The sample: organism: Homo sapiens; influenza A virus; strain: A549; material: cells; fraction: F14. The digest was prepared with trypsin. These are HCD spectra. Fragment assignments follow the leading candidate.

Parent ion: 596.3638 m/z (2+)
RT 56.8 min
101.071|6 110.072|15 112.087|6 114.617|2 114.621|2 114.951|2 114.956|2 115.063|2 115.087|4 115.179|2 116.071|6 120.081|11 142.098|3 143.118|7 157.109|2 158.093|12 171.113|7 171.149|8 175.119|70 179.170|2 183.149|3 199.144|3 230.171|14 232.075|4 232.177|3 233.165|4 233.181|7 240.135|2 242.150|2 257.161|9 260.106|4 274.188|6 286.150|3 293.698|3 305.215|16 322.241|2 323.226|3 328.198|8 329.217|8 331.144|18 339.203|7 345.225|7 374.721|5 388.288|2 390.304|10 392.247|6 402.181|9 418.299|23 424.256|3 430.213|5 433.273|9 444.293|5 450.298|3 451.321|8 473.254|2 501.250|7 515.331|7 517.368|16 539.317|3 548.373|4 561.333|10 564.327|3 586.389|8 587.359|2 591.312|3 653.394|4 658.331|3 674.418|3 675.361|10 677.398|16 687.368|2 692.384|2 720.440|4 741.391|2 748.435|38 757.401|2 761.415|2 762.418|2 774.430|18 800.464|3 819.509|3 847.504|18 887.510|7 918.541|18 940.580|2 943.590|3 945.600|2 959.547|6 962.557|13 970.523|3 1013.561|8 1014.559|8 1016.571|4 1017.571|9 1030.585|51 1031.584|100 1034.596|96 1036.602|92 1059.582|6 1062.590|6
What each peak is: 175.119: y1 +R | 274.188: y2 +V | 345.225: y3 +A | 444.293: y4 +V | 515.331: y5 +A | 675.361: y6 +C[+57.0215] | 774.430: y7 +V | 418.299: b1 +[+304.2071]-L | 517.368: b2 +V | 677.398: b3 +C[+57.0215] | 748.435: b4 +A | 847.504: b5 +V | 918.541: b6 +A | 157.109: y1-H2O | 158.093: y1-NH3 | 257.161: y2-NH3 | 328.198: y3-NH3 | 658.331: y6-NH3 | 757.401: y7-NH3 | 390.304: a1 | 720.440: a4 | 819.509: a5 | 587.359: precursor-H2O^2 | 242.150: internal AVA | 331.144: internal VC[+57.0215]A | 402.181: internal C[+57.0215]AVA | 430.213: internal VC[+57.0215]AV | 112.087: immonium R-NH3 | 305.215: cleaved tag
ID: [+304.2071]-LVC[+57.0215]AVAVR, 99%
Modified residues: a TMTpro tag on the N-terminus and carbamidomethylation on C3 | Elemental formula: C46[13C]7H95N13[15N]2O13S | Bond coverage: 7 of 7 | Protein: Lipopolysaccharide-responsive and beige-like anchor protein (LRBA, P50851) | Species: Homo sapiens | Residues whose order the peaks leave open: none